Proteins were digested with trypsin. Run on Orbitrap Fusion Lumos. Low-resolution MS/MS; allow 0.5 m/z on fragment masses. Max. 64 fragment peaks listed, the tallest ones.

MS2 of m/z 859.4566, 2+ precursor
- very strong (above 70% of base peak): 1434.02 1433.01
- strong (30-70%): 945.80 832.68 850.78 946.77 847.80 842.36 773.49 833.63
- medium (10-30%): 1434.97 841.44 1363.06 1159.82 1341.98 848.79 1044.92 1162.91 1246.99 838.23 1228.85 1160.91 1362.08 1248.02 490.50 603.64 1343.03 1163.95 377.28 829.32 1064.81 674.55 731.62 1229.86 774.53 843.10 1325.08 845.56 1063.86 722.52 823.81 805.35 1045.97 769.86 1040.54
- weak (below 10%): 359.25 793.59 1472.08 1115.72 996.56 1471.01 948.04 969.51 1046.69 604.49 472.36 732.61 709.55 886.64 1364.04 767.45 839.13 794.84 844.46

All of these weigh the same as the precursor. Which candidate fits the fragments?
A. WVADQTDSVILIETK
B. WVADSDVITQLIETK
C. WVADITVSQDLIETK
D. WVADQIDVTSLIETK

Result: B, WVADSDVITQLIETK. b and y ions matched to peaks: 11 for A, 19 for B, 11 for C and 11 for D.

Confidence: 0.99
Marked peaks:
377.28: y3
490.50: y4
603.64: y5
731.62: y6
832.68: y7
945.80: y8
1044.92: y9
1159.82: y10
1246.99: y11
1362.08: y12
1433.01: y13
472.36: b4
674.55: b6
773.49: b7
886.64: b8
1115.72: b10
1228.85: b11
1341.98: b12
1471.01: b13
850.78: precursor-H2O++
774.53: b7 M+1
833.63: y7 M+1
946.77: y8 M+1
1045.97: y9 M+1
1160.91: y10 M+1
1229.86: b11 M+1
1248.02: y11 M+1
1343.03: b12 M+1
1472.08: b13 M+1